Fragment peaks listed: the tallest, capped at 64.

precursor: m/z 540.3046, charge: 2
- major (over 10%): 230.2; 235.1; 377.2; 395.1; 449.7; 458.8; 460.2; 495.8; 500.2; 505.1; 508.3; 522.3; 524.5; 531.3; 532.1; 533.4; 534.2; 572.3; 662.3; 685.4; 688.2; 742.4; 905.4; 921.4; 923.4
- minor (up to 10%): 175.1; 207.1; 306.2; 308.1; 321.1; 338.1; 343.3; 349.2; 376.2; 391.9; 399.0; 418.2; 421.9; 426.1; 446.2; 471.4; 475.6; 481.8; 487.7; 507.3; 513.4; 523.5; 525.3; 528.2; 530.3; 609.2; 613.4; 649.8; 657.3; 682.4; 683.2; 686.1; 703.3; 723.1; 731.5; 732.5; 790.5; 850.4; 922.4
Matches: {"(tmt)-LDNLGYR": "confident, 99%"}
Modifications: a TMT 6/10/11-plex tag on the N-terminus | Chemical formula: C45[13C]4H79N12[15N]O14 | Calculated monoisotopic mass: 1078.5974 Da | Error: -2.5 ppm | Matched intensity: 32% | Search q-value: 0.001 | Termini: one end was not made by the enzyme | Order not fixed by the main ion series: D2-N3
Peak assignments: 175.1 -> y1, 338.1 -> y2, 395.1 -> y3, 508.3 -> y4, 343.3 -> b1, 572.3 -> b3, 685.4 -> b4, 742.4 -> b5, 905.4 -> b6, 321.1 -> y2-NH3, 377.2 -> y3-H2O, 657.3 -> a4, 531.3 -> p-H2O++

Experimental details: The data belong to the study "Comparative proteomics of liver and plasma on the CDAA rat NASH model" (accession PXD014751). Sampled organism(s): Rattus norvegicus. The sample: strain: Han Wistar (RjHan:WI); time: 12 weeks on diet; diet: CDAA and CSAA animals mixed in one TMT plex. The enzyme used for digestion was trypsin. Instrument: Orbitrap Fusion Lumos (fragmentation by CID). MS2 resolution: low (0.5 m/z tolerance).